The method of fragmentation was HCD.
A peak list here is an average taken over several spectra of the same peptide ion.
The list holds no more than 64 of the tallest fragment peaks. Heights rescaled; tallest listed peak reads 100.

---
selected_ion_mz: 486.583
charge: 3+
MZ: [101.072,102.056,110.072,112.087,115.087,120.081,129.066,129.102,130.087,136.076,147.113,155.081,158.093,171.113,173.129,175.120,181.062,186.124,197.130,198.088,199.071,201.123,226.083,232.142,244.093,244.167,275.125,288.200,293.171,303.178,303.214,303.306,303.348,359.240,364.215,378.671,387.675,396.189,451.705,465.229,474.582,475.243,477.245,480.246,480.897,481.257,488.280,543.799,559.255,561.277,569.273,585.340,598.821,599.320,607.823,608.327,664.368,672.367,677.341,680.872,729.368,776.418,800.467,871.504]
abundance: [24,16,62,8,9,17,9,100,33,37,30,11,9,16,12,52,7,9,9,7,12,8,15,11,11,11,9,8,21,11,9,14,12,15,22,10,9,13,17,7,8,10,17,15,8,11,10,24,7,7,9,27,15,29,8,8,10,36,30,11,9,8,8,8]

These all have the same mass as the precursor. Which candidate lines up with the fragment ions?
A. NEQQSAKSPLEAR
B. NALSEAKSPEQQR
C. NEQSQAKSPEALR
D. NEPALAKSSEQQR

NEQSQAKSPEALR (C). Match counts for b and y ions: 10 for A, 3 for B, 12 for C and 5 for D.

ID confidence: high
Peak annotations:
101.072  imm Q
102.056  imm E
112.087  imm R-NH3
158.093  y1-NH3
175.120  y1
226.083  b2-H2O
244.093  b2
288.200  y2
293.171  y5 2+
359.240  y3
480.897  precursor-NH3 3+
488.280  y4
543.799  y10 2+
585.340  y5
598.821  y11-H2O 2+
599.320  y11-NH3 2+
607.823  y11 2+
608.327  y11 2+ 13C
672.367  y6
729.368  precursor 2+
800.467  y7
871.504  y8